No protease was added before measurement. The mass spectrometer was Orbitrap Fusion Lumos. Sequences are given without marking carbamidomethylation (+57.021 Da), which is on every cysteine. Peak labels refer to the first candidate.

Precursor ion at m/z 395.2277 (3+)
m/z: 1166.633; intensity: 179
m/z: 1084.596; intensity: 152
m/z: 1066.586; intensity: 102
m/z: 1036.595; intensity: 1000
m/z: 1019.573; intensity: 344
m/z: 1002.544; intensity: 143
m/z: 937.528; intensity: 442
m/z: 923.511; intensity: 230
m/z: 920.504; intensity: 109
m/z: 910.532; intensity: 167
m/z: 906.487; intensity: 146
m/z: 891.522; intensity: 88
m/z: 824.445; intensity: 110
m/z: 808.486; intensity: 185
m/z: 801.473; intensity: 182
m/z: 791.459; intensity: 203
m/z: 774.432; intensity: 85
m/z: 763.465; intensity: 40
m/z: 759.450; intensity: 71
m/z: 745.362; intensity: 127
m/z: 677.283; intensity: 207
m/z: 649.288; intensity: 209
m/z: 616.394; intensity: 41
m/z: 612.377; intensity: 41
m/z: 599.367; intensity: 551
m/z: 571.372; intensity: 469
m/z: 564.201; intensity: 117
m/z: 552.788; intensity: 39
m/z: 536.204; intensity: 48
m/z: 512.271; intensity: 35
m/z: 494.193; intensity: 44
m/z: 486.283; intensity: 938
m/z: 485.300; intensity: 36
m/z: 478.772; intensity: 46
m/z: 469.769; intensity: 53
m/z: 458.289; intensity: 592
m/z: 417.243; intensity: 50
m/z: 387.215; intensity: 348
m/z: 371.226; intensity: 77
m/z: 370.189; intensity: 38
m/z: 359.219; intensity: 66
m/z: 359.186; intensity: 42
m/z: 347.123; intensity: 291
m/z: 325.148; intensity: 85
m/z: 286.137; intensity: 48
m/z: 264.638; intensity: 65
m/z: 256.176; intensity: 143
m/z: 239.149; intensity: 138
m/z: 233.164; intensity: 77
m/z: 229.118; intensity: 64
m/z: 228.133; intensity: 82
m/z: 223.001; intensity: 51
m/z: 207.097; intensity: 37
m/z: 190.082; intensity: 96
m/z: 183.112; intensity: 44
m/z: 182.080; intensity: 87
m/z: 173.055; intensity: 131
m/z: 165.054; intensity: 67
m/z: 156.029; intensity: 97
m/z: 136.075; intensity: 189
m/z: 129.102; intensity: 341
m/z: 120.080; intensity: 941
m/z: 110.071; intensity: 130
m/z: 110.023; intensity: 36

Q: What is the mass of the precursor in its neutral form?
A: Neutral mass = 3 × (m/z − 1.00728) = 1182.661 Da.

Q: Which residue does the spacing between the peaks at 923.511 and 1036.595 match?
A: Peak-to-peak difference 113.084; matches leucine or isoleucine (L/I), residue mass 113.084.

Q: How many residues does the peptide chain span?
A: The peptide has 9 residues.

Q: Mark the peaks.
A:
808.486 y6
923.511 y7 +D
1036.595 y8 +L
801.473 b6
469.769 b7 2+ +H
1066.586 b8 +Q
228.133 y2-H2O
229.118 y2-NH3
791.459 y6-NH3
906.487 y7-NH3
1019.573 y8-NH3
233.164 a2
110.071 H immonium
120.080 F immonium

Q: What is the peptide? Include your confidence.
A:
- FLDRIRHQV (very strong)